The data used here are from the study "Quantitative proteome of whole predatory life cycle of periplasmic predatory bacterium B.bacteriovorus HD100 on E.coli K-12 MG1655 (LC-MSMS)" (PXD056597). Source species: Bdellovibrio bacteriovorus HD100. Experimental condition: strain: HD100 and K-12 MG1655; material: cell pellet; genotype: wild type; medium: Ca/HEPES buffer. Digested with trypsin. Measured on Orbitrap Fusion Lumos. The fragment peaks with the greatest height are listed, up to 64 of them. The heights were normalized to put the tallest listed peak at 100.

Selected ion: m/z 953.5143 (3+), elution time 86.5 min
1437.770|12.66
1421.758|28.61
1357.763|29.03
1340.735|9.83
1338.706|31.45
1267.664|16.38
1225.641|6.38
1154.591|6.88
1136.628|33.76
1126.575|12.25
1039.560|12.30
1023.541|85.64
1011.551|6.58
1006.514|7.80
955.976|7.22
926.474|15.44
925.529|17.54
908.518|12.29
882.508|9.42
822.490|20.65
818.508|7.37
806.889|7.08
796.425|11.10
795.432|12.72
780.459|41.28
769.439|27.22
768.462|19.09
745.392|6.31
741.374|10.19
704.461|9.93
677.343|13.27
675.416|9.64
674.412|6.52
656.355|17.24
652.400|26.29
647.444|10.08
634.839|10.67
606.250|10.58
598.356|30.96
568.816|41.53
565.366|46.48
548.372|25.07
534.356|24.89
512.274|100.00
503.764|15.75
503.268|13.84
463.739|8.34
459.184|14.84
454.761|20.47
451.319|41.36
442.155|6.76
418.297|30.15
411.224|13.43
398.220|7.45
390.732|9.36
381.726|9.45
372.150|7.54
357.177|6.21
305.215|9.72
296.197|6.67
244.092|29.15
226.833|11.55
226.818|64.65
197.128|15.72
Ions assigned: 197.128 int(VP); 244.092 int(QD); 296.197 int(VPV); 305.215 whole tag; 357.177 int(QDL); 372.150 int(QQD); 411.224 int(PVVD); 418.297 b1; 451.319 y1; 459.184 int(SQQD); 534.356 y2-CH4SO; 565.366 b2; 598.356 y2; 647.444 y3-CH4SO; 652.400 b3; 704.461 y4-CH4SO; 768.462 y4; 780.459 b4; 818.508 y5-CH4SO; 882.508 y5; 908.518 b5; 1006.514 b6-NH3; 1011.551 y6; 1023.541 b6; 1126.575 y7; 1136.628 b7; 1225.641 y8; 1267.664 b8; 1338.706 b9; 1357.763 y10-CH4SO; 1421.758 y10; 1437.770 b10
Likeliest peptide: [+304.2071]-IFSQQDLMAVPVVDENGIM[+15.9949]K[+304.2071]
Posterior probability: 99%
Modifications: a TMTpro tag on the N-terminus, oxidation on M19 and a TMTpro tag on K20
Elemental formula: C114[13C]14H210N26[15N]4O38S2
Precursor mass error: -0.1 ppm
Intensity explained: 55%
Backbone bonds with an ion: 17 of 19
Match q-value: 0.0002
Taxon: Bdellovibrio bacteriovorus
Measured neutral mass: 2857.521 Da
Residues whose order the peaks leave open: P11-V12, G17-I18